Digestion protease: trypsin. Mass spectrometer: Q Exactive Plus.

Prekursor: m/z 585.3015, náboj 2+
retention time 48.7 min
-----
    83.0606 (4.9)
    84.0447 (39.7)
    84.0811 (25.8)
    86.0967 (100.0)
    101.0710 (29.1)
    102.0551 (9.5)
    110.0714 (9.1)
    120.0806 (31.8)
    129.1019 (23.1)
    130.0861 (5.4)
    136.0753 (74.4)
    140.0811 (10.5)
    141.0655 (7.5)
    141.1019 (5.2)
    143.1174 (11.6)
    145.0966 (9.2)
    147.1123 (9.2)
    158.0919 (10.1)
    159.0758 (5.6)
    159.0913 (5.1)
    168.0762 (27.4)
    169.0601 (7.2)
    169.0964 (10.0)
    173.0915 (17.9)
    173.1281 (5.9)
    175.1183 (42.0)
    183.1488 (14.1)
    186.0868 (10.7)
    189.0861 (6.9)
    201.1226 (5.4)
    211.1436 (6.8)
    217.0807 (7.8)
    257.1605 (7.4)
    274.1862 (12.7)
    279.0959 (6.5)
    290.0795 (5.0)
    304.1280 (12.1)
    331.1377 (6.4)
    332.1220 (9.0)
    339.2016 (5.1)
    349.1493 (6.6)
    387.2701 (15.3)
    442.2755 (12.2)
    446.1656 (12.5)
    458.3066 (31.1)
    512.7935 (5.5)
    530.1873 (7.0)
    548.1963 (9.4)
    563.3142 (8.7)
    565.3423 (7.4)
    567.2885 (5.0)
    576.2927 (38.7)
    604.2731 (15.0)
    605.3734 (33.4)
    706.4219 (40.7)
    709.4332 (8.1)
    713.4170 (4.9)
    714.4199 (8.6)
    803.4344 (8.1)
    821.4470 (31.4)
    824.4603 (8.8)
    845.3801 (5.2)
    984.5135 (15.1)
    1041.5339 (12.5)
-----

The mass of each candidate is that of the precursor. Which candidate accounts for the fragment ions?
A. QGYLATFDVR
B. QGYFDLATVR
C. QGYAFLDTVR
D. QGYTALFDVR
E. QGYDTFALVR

Option E, QGYDTFALVR. The b and y ion matches total 7 for A, 7 for B, 7 for C, 7 for D and 11 for E.

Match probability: 99%
Ion assignments: Q-NH3 immonium = 84.0447; L/I immonium = 86.0967; a1 = 101.0710; F immonium = 120.0806; Y immonium = 136.0753; a2 = 158.0919; b2-H2O = 168.0762; b2-NH3 = 169.0601; y1 = 175.1183; b2 = 186.0868; int DT-CO = 189.0861; int DT = 217.0807; y2-NH3 = 257.1605; y2 = 274.1862; int YD = 279.0959; b3-H2O = 331.1377; b3-NH3 = 332.1220; b3 = 349.1493; y3 = 387.2701; b4-H2O = 446.1656; y4 = 458.3066; b5-NH3 = 548.1963; parent-H2O(2+) = 576.2927; y5 = 605.3734; y6 = 706.4219; y7-H2O = 803.4344; y7 = 821.4470; y8 = 984.5135; y9 = 1041.5339